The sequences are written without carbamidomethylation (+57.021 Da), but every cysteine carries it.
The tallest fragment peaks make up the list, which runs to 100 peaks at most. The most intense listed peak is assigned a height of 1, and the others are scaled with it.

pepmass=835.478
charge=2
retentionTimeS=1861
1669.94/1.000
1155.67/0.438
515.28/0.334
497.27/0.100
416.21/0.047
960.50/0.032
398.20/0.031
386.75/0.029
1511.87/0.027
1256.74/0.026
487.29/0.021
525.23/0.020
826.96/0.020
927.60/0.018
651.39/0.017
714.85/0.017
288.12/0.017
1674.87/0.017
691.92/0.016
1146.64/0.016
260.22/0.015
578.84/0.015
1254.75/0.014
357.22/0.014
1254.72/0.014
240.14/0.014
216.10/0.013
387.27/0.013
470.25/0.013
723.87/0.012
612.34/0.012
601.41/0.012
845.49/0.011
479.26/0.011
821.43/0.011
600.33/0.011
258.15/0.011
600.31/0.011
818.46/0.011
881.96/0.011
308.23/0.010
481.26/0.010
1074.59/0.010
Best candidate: GTEKVPSEQLTLLVR (confident)
PTMs: none | Formula: C73H128N20O24 | Calculated monoisotopic mass: 1668.9410 Da | Share of listed intensity explained: 84% | Cleavages seen: 7 of 14 | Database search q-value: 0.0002 | From protein: S-adenosylmethionine synthase (metK, P0A819) | Organism: Escherichia coli | Neutral mass: 1668.941 Da | Cleavage: one end was not made by the enzyme | Order not fixed by the main ion series: G1-T2, S7-L10, T11-L12, L13-R15
Marked peaks: 258.15: EK internal, 288.12: b3, 387.27: y3, 398.20: b4-18, 416.21: b4, 487.29: a5, 497.27: b5-18, 515.28: b5, 601.41: y5, 612.34: b6, 691.92: y12(2+), 826.96: precursor-17(2+), 1155.67: y10, 1254.75: y11, 1511.87: y13, 1669.94: precursor

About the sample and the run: The study's record names Saccharomyces cerevisiae and Escherichia coli str. K-12 substr. W3110. Experimental condition: extract: newly synthesised protein eluate (amino acid-blocked streptavidin beads). Digestion protease: trypsin. The mass spectrometer was Bruker Daltonics timsTOF series.